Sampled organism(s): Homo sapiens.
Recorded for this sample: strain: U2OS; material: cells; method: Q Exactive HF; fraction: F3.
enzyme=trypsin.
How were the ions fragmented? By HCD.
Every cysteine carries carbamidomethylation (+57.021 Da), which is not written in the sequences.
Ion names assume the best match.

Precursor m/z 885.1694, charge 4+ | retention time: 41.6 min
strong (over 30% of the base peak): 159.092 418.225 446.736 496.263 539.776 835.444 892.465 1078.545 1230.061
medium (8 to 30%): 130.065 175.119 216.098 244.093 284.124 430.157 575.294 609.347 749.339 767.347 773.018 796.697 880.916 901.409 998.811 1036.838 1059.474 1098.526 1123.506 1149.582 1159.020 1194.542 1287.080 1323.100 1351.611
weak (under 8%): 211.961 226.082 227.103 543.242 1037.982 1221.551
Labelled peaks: 175.12 -> y_1 +R, 496.26 -> y_4 +PSH, 609.35 -> y_5 +L, 835.44 -> y_7 +PE, 418.23 -> y_7 2+, 892.47 -> y_8 +G, 446.74 -> y_8 2+, 1078.55 -> y_9 +W, 539.78 -> y_9 2+, 1149.58 -> y_10 +A, 575.29 -> y_10 2+, 998.81 -> y_28 3+, 1098.53 -> y_31 3+ +GEI, 244.09 -> b_2 +NE, 430.16 -> b_4 +GE, 543.24 -> b_5 +I, 1059.47 -> b_20 2+, 1123.51 -> b_21 2+ +Q, 749.34 -> b_21 3+, 1159.02 -> b_22 2+ +A, 773.02 -> b_22 3+, 1194.54 -> b_23 2+ +A, 796.70 -> b_23 3+, 1230.06 -> b_24 2+ +A, 1323.10 -> b_25 2+ +W, 1351.61 -> b_26 2+ +G, 901.41 -> b_26 3+, 880.92 -> y_17-NH3 2+, 226.08 -> b_2-H2O, 1221.55 -> b_24-NH3 2+, 216.10 -> a_2, 227.10 -> internal PE, 284.12 -> internal PAD, 159.09 -> imm(W)
Interpretation: NEGEIQDSSMKPADRTDGSVQAAAWGPELPSHR as its M+1 isotope
Certainty: 90%
Formula: C147H230N46O54S; Calculated mass: 3535.6386 Da; Order not fixed by the main ion series: N1-E2, G3-E4, Q6-V20, P27-E28, P30-H32